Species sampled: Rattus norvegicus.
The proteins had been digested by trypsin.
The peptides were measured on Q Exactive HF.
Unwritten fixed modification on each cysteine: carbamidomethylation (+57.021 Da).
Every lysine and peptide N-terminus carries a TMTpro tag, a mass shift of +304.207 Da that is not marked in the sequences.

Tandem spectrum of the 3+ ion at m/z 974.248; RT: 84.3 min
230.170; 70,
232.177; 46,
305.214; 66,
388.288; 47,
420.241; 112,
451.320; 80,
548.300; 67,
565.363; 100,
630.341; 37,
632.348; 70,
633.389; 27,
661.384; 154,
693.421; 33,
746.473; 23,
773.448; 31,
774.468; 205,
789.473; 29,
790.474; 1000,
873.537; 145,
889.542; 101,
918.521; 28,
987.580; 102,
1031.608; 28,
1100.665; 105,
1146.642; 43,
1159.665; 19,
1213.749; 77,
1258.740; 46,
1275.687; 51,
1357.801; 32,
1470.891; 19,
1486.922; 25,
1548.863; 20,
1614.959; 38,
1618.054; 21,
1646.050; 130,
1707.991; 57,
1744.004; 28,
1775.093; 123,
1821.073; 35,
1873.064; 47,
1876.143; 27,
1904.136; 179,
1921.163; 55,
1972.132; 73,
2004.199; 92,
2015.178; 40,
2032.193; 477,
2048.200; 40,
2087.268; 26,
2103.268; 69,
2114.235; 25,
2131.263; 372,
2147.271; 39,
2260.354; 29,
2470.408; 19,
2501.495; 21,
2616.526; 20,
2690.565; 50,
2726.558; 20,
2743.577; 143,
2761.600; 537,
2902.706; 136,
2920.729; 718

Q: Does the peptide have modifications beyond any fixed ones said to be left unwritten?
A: No, there is none to report.

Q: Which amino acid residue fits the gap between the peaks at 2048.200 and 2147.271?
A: The gap amounts to 99.071; the matching residue is valine (V) at residue mass 99.068.

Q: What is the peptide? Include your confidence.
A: {"DQLIVNLLKEEQVPQNK": "99%"}

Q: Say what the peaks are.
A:
790.474 → y4
2920.729 → parent
2032.193 → b12
2131.263 → b13
774.468 → b4
1904.136 → b11
661.384 → b3
873.537 → b5
1646.050 → b9
1775.093 → b10
420.241 → b1
1100.665 → b7
987.580 → b6
889.542 → y5
565.363 → y2
2004.199 → a12
451.320 → y1
1213.749 → b8
2103.268 → a13
548.300 → b2
305.214 → whole tag
1707.991 → y9
1275.687 → y8
1146.642 → y7
2048.200 → y12
2015.178 → b12-NH3
2147.271 → y13
1821.073 → y10
693.421 → y3
773.448 → y4-NH3
2260.354 → y14
633.389 → a3
1876.143 → a11
2114.235 → b13-NH3
746.473 → a4
2501.495 → y16
1618.054 → a9
2470.408 → b16

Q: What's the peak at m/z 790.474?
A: It is y4 at m/z 790.474: the last 4 residues (PQNK), charge 1+.

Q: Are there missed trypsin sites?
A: The count is 1, after K9.

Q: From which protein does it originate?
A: L-lactate dehydrogenase A chain (Ldha, P04642), residues 6 to 22; the same sequence is also encoded elsewhere (other genes: 3).